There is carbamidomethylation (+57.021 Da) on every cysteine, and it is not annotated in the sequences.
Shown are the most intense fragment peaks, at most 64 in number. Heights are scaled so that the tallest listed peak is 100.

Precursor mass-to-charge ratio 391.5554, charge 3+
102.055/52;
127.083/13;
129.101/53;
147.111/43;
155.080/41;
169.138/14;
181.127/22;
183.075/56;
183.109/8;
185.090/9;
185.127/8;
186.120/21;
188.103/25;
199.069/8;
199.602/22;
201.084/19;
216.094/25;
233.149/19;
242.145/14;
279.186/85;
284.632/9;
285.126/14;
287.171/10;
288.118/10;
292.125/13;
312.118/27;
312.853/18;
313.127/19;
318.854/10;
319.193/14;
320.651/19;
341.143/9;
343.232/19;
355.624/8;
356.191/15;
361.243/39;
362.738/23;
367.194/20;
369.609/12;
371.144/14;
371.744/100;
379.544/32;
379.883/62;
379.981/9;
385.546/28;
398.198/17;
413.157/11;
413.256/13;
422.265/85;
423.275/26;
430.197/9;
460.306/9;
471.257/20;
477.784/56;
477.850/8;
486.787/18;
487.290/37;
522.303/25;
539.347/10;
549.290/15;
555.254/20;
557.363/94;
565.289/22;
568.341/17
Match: EAETGKPVTLK (near certain)
Monoisotopic mass: 1171.6449 Da | Explained intensity: 57% | Measured neutral mass: 1171.644 Da | Stretches of unproven order: T9-L10
Explained peaks: 371.744 (y7++), 557.363 (y5), 279.186 (y5++), 422.265 (y8++), 477.784 (y9-H2O++), 183.075 (b2-H2O), 129.101 (y1-H2O), 102.055 (a1), 147.111 (y1), 361.243 (y3), 385.546 (p-H2O+++), 312.118 (b3-H2O), 522.303 (y10++), 362.738 (y7-H2O++), 181.127 (y3++), 343.232 (y6++), 201.084 (b2), 486.787 (y9++), 398.198 (b8-NH3++), 413.256 (y8-H2O++), 413.157 (b4-H2O), 287.171 (int. TGK), 288.118 (int. ETG), 539.347 (y5-H2O), 460.306 (y4)

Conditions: This sample is of Homo sapiens origin. Proteomic effects of CRISPR/Cas9-mediated POR knockdown in the human hepatic cell line HepaRG were studied. Two independent POR knockdown lines were compared with a vector control line using label-free LC-MS/MS, with three biological replicates each. Recorded for this sample: strain: HepaRG; material: differentiated HepaRG cells. Proteolysis was carried out with trypsin. Instrument used: 6550 iFunnel Q-TOF LC/MS.